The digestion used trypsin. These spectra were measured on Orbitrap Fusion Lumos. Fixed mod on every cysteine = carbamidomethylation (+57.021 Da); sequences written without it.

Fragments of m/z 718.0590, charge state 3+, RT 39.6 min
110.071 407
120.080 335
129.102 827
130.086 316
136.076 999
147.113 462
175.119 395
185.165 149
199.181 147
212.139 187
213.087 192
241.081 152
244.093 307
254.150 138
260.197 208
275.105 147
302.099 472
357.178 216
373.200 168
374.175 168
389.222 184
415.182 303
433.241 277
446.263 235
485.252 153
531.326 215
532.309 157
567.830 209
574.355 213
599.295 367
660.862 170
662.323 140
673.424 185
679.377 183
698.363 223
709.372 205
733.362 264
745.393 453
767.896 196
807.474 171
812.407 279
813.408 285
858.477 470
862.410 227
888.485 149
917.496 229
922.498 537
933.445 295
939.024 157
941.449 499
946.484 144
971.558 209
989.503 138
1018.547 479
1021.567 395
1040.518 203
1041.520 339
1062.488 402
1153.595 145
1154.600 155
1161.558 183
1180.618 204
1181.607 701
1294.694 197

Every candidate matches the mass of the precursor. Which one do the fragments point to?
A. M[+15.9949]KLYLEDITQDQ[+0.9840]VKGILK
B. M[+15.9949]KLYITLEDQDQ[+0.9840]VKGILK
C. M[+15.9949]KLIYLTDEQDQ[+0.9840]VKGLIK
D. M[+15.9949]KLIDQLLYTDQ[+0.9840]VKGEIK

Final answer: D, M[+15.9949]KLIDQLLYTDQ[+0.9840]VKGEIK. How many b and y ions does each candidate match? 4 for A, 4 for B, 4 for C and 15 for D.

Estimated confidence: probable
Interpreted peaks: 147.113 is y1, 260.197 is y2, 446.263 is y4, 574.355 is y5, 673.424 is y6, 917.496 is y8, 1018.547 is y9, 1181.607 is y10, 1294.694 is y11, 939.024 is y16 2+, 389.222 is b3, 745.393 is b6, 373.200 is b6 2+, 858.477 is b7, 971.558 is b8, 129.102 is y1-H2O, 130.086 is y1-NH3, 212.139 is b2-CH4SO, 357.178 is int IDQ, 136.076 is imm(Y)